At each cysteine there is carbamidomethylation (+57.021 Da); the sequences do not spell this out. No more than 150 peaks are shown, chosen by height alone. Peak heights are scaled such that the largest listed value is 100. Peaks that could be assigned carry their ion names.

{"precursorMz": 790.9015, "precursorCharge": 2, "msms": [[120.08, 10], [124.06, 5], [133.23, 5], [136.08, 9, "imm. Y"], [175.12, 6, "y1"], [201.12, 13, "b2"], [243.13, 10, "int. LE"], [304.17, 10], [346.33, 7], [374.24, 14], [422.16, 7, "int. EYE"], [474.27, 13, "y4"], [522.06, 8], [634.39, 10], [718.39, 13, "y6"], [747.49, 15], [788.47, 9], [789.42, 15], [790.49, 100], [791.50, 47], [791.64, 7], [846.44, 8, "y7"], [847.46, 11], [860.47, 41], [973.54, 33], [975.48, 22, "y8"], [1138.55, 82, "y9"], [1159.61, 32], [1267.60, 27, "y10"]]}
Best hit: LSLEYEQMLEGLR (99%)
Formula: C69H113N17O23S
Precursor mass error: -2.0 ppm
Backbone bonds with an ion: 8 of 12
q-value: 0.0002
Protein match: General transcription and DNA repair factor IIH helicase subunit XPD (LOC113493797, A0A7E5VH90)
Location: 281-293
Protein's organism: Trichoplusia ni

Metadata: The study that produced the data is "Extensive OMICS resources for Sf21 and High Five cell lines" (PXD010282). Organisms in this study: Spodoptera frugiperda and Trichoplusia ni. Proteins were digested with trypsin. Where isotope peaks gave a fragment's charge, it was converted to its singly charged m/z.